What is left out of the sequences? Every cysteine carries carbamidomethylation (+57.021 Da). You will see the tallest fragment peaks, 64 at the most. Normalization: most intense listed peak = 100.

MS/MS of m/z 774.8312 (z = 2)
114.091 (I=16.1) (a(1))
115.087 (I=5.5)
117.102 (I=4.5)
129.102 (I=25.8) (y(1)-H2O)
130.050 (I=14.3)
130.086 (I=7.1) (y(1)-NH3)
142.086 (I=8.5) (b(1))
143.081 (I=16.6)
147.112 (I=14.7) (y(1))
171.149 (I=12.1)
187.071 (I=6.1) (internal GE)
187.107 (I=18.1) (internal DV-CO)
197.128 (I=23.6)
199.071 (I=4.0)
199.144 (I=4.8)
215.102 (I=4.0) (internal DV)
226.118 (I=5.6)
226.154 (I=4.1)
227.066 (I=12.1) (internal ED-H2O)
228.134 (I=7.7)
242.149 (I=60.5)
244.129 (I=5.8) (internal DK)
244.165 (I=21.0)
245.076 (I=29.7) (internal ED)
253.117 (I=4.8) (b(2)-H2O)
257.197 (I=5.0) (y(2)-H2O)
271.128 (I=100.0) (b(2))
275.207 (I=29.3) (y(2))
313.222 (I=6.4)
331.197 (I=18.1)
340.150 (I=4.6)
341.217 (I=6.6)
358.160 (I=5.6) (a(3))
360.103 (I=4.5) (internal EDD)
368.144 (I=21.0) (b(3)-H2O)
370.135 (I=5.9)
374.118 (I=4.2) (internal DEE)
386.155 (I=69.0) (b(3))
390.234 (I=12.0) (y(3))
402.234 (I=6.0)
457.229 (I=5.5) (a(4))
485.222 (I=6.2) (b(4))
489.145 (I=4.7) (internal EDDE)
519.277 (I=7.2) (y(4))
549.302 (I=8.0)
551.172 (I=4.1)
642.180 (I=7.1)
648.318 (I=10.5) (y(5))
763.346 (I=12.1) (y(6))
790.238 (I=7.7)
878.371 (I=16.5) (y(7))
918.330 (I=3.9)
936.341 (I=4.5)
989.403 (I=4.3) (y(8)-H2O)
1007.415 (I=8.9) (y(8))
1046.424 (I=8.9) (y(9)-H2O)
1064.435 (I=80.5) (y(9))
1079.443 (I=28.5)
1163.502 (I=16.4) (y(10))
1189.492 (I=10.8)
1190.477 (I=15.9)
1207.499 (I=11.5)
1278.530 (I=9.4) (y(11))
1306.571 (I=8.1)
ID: [+27.9949]-IEDVGEDDEEDKK
Probability correct: 80%
Precursor neutral mass: 1547.648 Da

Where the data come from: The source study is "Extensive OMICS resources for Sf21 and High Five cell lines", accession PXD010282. The study's record names Spodoptera frugiperda and Trichoplusia ni. The sample was digested using trypsin. Fragment m/z values are singly charged equivalents where a charge could be assigned, and as recorded otherwise.